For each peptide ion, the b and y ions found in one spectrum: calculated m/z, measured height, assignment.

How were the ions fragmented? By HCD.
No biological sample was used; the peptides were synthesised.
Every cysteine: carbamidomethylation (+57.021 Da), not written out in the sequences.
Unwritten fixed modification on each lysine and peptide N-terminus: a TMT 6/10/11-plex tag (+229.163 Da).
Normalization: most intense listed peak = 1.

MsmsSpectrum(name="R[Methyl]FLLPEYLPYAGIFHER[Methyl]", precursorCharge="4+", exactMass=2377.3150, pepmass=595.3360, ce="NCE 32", mass_to_charge=[638.387,581.845,500.313,602.305,772.410,843.447,832.474,455.236,301.656,552.285,768.445,1006.510,1103.563,422.227,189.135,386.709,1275.766,999.619,715.389,1162.682,228.122,318.177,387.265,686.913,803.963,889.016,535.940], RelativeIntensity=[1.000,0.880,0.340,0.330,0.300,0.250,0.210,0.150,0.130,0.130,0.110,0.110,0.110,0.090,0.080,0.080,0.070,0.060,0.050,0.050,0.040,0.040,0.040,0.040,0.040,0.040,0.030], ann=["b(8)²⁺","b(7)²⁺","b(6)²⁺","y(4)","y(6)","y(7)","b(12)²⁺","y(3)","y(4)²⁺","y(9)²⁺","b(10)²⁺","y(8)","y(9)","y(7)²⁺","y(1)","y(6)²⁺","b(8)","b(6)","y(5)","b(7)","y(3)²⁺","y(2)","b(4)²⁺","b(9)²⁺","b(11)²⁺","b(13)²⁺","y(13)³⁺"])

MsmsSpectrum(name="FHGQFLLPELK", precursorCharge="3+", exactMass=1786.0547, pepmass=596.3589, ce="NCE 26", mass_to_charge=[715.455,480.269,423.727,358.231,536.811,1072.614,350.192,489.360,959.530,828.539,376.276,414.773,618.402,846.446,699.378,514.298,649.858,941.623,571.319], RelativeIntensity=[1.000,0.870,0.700,0.560,0.250,0.220,0.140,0.110,0.110,0.100,0.070,0.070,0.060,0.040,0.030,0.020,0.020,0.020,0.010], ann=["y(4)","b(6)²⁺","b(5)²⁺","y(4)²⁺","b(7)²⁺","b(7)","b(4)²⁺","y(2)","b(6)","y(5)","y(1)","y(5)²⁺","y(3)","b(5)","b(4)","b(2)","b(9)²⁺","y(6)","b(3)"])

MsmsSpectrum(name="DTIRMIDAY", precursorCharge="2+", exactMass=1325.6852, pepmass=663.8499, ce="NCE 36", mass_to_charge=[537.794,982.503,358.219,559.329,182.081,345.197,446.245,423.739,480.281,573.313,881.455,253.118,768.371,1074.582,846.471,959.555], RelativeIntensity=[1.000,0.200,0.160,0.120,0.110,0.100,0.100,0.050,0.050,0.050,0.040,0.030,0.030,0.030,0.020,0.010], ann=["b(7)²⁺","y(8)","b(4)²⁺","b(3)","y(1)","b(1)","b(2)","b(5)²⁺","b(6)²⁺","b(8)²⁺","y(7)","y(2)","y(6)","b(7)","b(5)","b(6)"])

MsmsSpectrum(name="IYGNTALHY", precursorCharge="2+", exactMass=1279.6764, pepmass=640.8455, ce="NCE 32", mass_to_charge=[849.467,962.551,319.140,778.430,550.309,677.382,343.254,432.224,506.318,563.339,938.437,503.261,775.373], RelativeIntensity=[1.000,0.990,0.700,0.330,0.140,0.140,0.110,0.060,0.060,0.040,0.030,0.020,0.020], ann=["b(6)","b(7)","y(2)","b(5)","b(8)²⁺","b(4)","b(1)","y(3)","b(2)","b(3)","y(8)","y(4)","y(7)"])

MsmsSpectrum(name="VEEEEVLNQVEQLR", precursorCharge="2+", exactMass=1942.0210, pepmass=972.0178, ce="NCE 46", mass_to_charge=[845.409,175.119,329.239,458.281,716.366,587.324,944.477,416.262,288.203,1057.562,545.304,644.373,886.474,772.431,999.558,1098.627,1171.604,1227.669,1356.712], RelativeIntensity=[1.000,0.970,0.700,0.590,0.550,0.430,0.370,0.300,0.170,0.090,0.080,0.060,0.050,0.040,0.040,0.040,0.040,0.020,0.020], ann=["b(5)","y(1)","b(1)","b(2)","b(4)","b(3)","b(6)","y(3)","y(2)","b(7)","y(4)","y(5)","y(7)","y(6)","y(8)","y(9)","b(8)","y(10)","y(11)"])

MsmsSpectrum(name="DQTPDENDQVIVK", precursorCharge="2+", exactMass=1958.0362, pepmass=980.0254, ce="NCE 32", mass_to_charge=[574.303,376.276,475.344,588.428,786.383,345.197,1385.747,473.256,815.555,1144.496,1371.623,1173.668,1272.554,915.426,1484.707,687.497,1583.775,1044.625,1029.469,1486.795,930.582,1614.854,693.377,1288.695,743.901,671.356], RelativeIntensity=[1.000,0.920,0.670,0.540,0.530,0.500,0.470,0.460,0.460,0.450,0.260,0.230,0.210,0.200,0.190,0.170,0.140,0.120,0.090,0.090,0.080,0.060,0.030,0.030,0.020,0.010], ann=["b(3)","y(1)","y(2)","y(3)","b(5)","b(1)","y(10)","b(2)","y(5)","b(8)","b(10)","y(8)","b(9)","b(6)","b(11)","y(4)","b(12)","y(7)","b(7)","y(11)","y(6)","y(12)","y(10)²⁺","y(9)","y(11)²⁺","b(4)"])

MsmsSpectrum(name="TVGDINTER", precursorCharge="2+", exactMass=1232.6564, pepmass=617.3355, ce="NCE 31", mass_to_charge=[602.335,632.336,175.119,331.218,715.419,1059.552,829.462,903.453,804.385,430.286,930.509,304.162,487.308,519.252,405.209,747.363], RelativeIntensity=[1.000,0.830,0.460,0.190,0.190,0.180,0.160,0.160,0.140,0.110,0.070,0.040,0.040,0.040,0.030,0.030], ann=["b(4)","y(5)","y(1)","b(1)","b(5)","b(8)","b(6)","y(8)","y(7)","b(2)","b(7)","y(2)","b(3)","y(4)","y(3)","y(6)"])

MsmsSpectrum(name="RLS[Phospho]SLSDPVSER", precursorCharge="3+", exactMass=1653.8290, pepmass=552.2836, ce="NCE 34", mass_to_charge=[587.315,175.119,534.768,294.161,193.639,391.194,789.374,490.262,333.681,702.342,250.181,433.739,989.490,304.162,386.271,902.458,351.674,377.197], RelativeIntensity=[1.000,0.270,0.170,0.100,0.090,0.090,0.090,0.050,0.040,0.040,0.030,0.030,0.030,0.020,0.020,0.020,0.010,0.010], ann=["y(5)","y(1)","b(7)²⁺","y(5)²⁺","b(1)²⁺","y(3)","y(7)","y(4)","b(3)²⁺","y(6)","b(2)²⁺","b(5)²⁺","y(9)","y(2)","b(1)","y(8)","y(6)²⁺","b(4)²⁺"])

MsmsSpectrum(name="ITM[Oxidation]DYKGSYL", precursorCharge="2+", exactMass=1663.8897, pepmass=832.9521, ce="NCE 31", mass_to_charge=[685.873,767.405,959.540,343.254,642.357,706.364,444.302,613.846,796.477,1322.650,1074.567,295.165,591.337,869.428,1221.602], RelativeIntensity=[1.000,0.940,0.820,0.810,0.710,0.370,0.290,0.230,0.180,0.170,0.140,0.060,0.060,0.050,0.040], ann=["b(8)²⁺","b(9)²⁺","y(6)","b(1)","b(7)²⁺","b(4)","b(2)","b(6)²⁺","y(5)","y(9)","y(7)","y(2)","b(3)","b(5)","y(8)"])

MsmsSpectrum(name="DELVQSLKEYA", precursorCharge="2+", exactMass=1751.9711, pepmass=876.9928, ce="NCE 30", mass_to_charge=[750.937,686.416,832.469,474.240,587.324,345.197,814.451,739.419,1067.593,939.535,1166.662,901.483,852.503,1279.746,1014.567,1408.788,253.118,640.377], RelativeIntensity=[1.000,0.970,0.770,0.570,0.540,0.480,0.270,0.260,0.250,0.240,0.170,0.140,0.130,0.100,0.080,0.080,0.020,0.010], ann=["b(9)²⁺","b(8)²⁺","b(10)²⁺","b(2)","b(3)","b(1)","b(5)","y(4)","y(7)","y(6)","y(8)","b(6)","y(5)","y(9)","b(7)","y(10)","y(2)","y(9)²⁺"])